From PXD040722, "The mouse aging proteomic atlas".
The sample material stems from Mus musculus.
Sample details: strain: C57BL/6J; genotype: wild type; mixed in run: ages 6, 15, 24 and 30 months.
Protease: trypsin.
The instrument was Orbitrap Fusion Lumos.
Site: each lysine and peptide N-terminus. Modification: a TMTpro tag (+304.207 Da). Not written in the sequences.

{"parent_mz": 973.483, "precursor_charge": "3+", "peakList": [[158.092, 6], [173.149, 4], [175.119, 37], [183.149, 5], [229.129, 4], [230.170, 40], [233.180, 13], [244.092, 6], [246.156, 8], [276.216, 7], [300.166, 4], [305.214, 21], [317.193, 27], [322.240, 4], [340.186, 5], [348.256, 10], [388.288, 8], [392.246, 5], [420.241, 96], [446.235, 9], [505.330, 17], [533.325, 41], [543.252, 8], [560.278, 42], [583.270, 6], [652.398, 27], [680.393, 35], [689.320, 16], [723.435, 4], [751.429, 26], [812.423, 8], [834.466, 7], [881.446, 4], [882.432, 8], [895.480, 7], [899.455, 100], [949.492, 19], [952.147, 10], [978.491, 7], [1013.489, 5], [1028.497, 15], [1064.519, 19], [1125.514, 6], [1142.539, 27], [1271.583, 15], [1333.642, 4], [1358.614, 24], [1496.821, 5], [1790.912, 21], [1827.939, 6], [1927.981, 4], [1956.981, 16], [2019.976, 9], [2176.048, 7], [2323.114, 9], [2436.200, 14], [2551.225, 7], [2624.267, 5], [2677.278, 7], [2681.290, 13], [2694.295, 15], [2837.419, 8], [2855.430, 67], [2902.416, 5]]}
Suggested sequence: DIFAM[Oxidation]DDKSENEPIENEAAR
Confidence: near certain
Modifications: oxidation on M5; Formula: C111[13C]14H198N28[15N]4O45S; Theoretical neutral mass: 2917.4261 Da; Share of listed intensity explained: 71%; Protein match: Succinate--CoA ligase [GDP-forming] subunit beta, mitochondrial (Suclg2, Q9Z2I8); Taxon: Mus musculus; Neutral mass: 2917.427 Da; Order not fixed by the main ion series: M5-D6, P13-I14
Annotation: {"158.092": "y1-17", "175.119": "y1", "229.129": "y2-17", "244.092": "internal EN", "246.156": "y2", "300.166": "y3-17", "305.214": "tag ion", "317.193": "y3", "340.186": "internal EPI", "392.246": "a1", "420.241": "b1", "446.235": "y4", "505.330": "a2", "533.325": "b2", "543.252": "y5-17", "560.278": "y5", "583.270": "internal PIENE", "652.398": "a3", "680.393": "b3", "689.320": "y6", "723.435": "a4", "751.429": "b4", "834.466": "b5-64", "881.446": "y8-18", "882.432": "y8-17", "899.455": "y8", "949.492": "b6-64", "952.147": "precursor-64^3+", "1013.489": "b6", "1028.497": "y9", "1064.519": "b7-64", "1125.514": "y10-17", "1142.539": "y10", "1271.583": "y11", "1358.614": "y12", "1496.821": "b8-64", "1790.912": "y13", "2019.976": "b12"}